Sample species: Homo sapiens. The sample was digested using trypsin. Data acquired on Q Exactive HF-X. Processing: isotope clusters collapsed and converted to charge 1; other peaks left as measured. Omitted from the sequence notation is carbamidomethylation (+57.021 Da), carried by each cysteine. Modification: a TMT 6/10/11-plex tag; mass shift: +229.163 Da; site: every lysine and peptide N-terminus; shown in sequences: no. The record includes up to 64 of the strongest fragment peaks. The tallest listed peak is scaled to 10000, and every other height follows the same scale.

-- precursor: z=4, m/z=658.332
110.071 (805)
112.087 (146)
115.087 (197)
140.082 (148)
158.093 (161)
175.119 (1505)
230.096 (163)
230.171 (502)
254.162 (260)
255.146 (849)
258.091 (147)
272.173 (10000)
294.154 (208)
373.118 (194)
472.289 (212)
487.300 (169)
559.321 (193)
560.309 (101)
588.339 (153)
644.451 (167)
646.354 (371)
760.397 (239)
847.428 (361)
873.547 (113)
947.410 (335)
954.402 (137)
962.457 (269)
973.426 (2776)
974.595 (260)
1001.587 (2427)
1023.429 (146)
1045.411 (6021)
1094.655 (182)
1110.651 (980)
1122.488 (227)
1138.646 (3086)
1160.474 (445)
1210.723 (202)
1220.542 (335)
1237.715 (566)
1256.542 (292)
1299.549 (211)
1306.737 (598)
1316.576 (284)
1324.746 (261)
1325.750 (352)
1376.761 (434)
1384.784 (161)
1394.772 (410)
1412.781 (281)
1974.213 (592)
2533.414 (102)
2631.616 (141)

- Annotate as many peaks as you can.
  imm H (110.07) | imm R-NH3 (112.09) | y1-NH3 (158.09) | y1 (175.12) | internal-PC-CO (230.10) | cleaved tag (230.17) | y2-H2O (254.16) | y2-NH3 (255.15) | internal-PC (258.09) | y2 (272.17) | internal-PCD (373.12) | y4 (472.29) | y5 (559.32) | b2 (644.45) | y6 (646.35) | y7 (760.40) | y8 (847.43) | y9 (962.46) | b5 (1001.59) | a6 (1110.65) | y10 (1122.49) | b6 (1138.65) | b7 (1237.72) | b8-H2O (1306.74) | b8 (1324.75) | b8 iso1 (1325.75)

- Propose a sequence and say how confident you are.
  GKPMEHVSSPCDSNSSSLPR 0.99

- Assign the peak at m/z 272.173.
  The ion observed at m/z 272.173 is y2. It represents the last 2 residues (PR), charge 1+.